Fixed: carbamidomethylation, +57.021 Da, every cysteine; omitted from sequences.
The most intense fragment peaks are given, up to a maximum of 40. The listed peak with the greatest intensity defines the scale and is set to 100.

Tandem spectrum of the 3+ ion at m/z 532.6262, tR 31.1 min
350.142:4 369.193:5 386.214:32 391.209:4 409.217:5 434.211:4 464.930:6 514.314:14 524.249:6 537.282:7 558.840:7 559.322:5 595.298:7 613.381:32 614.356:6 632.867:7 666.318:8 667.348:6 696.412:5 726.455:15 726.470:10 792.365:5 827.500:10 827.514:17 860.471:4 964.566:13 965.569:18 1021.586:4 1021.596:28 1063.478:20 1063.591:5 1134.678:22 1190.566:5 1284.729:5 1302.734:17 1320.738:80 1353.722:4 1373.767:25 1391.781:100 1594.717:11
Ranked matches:
1) GFAGELGHTIVKPGGR (99%)
Mods: none | Chemical formula: C71H114N22O20 | Intensity explained: 66% | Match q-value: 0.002 | Neutral mass: 1594.857 Da | Termini: one end was not made by the enzyme
Peak annotations: 1391.781: y14, 1320.738: y13, 613.381: y6, 386.214: y4, 1373.767: y14-H2O, 1134.678: y11, 827.514: y8, 1302.734: y13-H2O, 726.455: y7, 514.314: y5, 964.566: y9, 558.840: y11-H2O++, 409.217: LGHT internal, 559.322: y11-NH3++, 369.193: y4-NH3, 1021.586: y10

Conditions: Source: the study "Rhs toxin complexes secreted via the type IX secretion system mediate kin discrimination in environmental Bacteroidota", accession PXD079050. The sample analysed here came from Chryseobacterium nematophagum. Sample conditions: material: culture supernatant (secreted proteins); time: overnight culture; extract: TCA precipitation. The proteins underwent trypsin digestion. These spectra were measured on timsTOF HT.